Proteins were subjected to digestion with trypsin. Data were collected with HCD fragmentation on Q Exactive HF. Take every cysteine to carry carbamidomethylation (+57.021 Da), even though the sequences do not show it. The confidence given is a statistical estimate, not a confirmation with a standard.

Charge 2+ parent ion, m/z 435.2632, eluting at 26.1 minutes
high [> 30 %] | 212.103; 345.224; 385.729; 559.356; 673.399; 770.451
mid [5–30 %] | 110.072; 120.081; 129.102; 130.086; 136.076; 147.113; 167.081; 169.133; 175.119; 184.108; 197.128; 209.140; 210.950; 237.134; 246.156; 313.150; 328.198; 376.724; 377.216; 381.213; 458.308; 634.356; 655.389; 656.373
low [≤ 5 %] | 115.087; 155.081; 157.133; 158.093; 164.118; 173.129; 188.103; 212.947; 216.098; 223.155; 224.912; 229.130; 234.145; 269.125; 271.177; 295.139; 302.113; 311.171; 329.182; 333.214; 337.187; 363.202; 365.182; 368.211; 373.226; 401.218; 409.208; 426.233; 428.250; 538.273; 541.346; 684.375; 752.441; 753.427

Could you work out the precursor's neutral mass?
868.512 Da [(m/z − 1.00728) × 2].

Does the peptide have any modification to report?
The answer is no.

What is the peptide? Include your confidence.
VPNTIVAR, near certain, 99%

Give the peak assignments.
158.093 -> y1-NH3, 169.133 -> a2, 175.119 -> y1, 184.108 -> int. PN-CO, 188.103 -> int. NT-CO, 197.128 -> b2, 212.103 -> int. PN, 216.098 -> int. NT, 229.130 -> y2-NH3, 246.156 -> y2, 271.177 -> y5-H2O++, 295.139 -> int. PNT-H2O, 311.171 -> b3, 313.150 -> int. PNT, 328.198 -> y3-NH3, 329.182 -> int. NTI, 345.224 -> y3, 376.724 -> y7-H2O++, 377.216 -> y7-NH3++, 385.729 -> y7++, 426.233 -> int. PNTI, 428.250 -> int. NTIV, 458.308 -> y4, 541.346 -> y5-H2O, 559.356 -> y5, 655.389 -> y6-H2O, 656.373 -> y6-NH3, 673.399 -> y6, 752.441 -> y7-H2O, 753.427 -> y7-NH3, 770.451 -> y7